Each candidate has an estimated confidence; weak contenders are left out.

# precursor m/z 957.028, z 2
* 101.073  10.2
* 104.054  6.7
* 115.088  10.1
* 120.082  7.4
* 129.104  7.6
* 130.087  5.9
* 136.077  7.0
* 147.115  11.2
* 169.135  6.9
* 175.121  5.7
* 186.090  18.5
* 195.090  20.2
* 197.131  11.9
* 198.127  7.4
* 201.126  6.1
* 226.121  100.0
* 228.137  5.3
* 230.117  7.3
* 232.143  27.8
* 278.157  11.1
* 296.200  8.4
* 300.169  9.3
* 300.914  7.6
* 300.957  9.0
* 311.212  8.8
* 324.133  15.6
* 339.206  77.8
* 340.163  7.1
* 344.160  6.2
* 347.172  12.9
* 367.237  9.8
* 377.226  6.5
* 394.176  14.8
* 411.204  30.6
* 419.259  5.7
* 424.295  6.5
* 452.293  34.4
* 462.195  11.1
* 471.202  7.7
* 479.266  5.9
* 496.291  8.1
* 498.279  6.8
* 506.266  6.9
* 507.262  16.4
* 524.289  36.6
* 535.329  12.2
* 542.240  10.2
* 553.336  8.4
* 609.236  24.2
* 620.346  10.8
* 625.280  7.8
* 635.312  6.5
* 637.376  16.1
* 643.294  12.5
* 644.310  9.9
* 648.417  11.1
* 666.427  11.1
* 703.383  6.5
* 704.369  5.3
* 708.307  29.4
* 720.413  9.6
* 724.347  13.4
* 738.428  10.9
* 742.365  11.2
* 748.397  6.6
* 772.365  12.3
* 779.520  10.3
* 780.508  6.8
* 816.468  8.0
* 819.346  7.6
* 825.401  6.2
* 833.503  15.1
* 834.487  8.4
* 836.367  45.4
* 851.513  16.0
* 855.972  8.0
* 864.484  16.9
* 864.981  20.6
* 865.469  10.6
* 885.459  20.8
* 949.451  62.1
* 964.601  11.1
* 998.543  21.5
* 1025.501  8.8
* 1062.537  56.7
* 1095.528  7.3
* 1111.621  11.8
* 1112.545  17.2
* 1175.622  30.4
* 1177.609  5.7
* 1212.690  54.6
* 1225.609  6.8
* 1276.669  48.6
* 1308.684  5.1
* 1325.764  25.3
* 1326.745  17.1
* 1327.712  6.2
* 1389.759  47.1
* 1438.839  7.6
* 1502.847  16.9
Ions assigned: 175.121 = y1 +R, 232.143 = y2 +G, 347.172 = y3 +D, 462.195 = y4 +D, 609.236 = y5 +M[Oxidation], 708.307 = y6 +V, 836.367 = y7 +Q, 949.451 = y8 +L, 1062.537 = y9 +L, 1175.622 = y10 +L, 1276.669 = y11 +T, 1389.759 = y12 +L, 1502.847 = y13 +I, 864.484 = y15^2+ +PQ, 186.090 = b2 +AN, 411.204 = b4 +PQ, 524.289 = b5 +I, 637.376 = b6 +L, 738.428 = b7 +T, 851.513 = b8 +L, 964.601 = b9 +L, 644.310 = y6-CH4SO, 772.365 = y7-CH4SO, 819.346 = y7-NH3, 885.459 = y8-CH4SO, 998.543 = y9-CH4SO, 1111.621 = y10-CH4SO, 1325.764 = y12-CH4SO, 1438.839 = y13-CH4SO, 855.972 = y15-NH3^2+, 394.176 = b4-NH3, 507.262 = b5-NH3, 620.346 = b6-NH3, 720.413 = b7-H2O, 833.503 = b8-H2O, 834.487 = b8-NH3, 496.291 = a5, 198.127 = PQ-CO internal, 226.121 = PQ internal, 228.137 = QV internal, 339.206 = PQI internal, 452.293 = PQIL internal, 666.427 = PQILTL internal, 101.073 = imm(Q), 104.054 = imm(M), 864.981 = y15^2+ iso1
Peptide: ANPQILTLLLQVM[Oxidation]DDGR (confidence 99%)
Bonds covered: 14 of 16; Measured neutral mass: 1912.041 Da; Residues whose order the peaks leave open: A1-N2, P3-Q4

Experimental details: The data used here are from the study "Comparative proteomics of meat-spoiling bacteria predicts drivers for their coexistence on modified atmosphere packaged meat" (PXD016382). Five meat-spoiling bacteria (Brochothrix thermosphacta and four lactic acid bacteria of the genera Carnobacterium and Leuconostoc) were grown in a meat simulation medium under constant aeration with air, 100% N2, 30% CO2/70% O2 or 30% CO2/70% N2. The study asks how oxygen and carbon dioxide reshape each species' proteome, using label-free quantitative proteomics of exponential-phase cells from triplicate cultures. Recorded for this sample: material: bacterial cells; medium: meat simulation medium; time: exponential growth phase. Cleaved with trypsin. The spectra come from Q Exactive HF-X, and fragmentation was by HCD.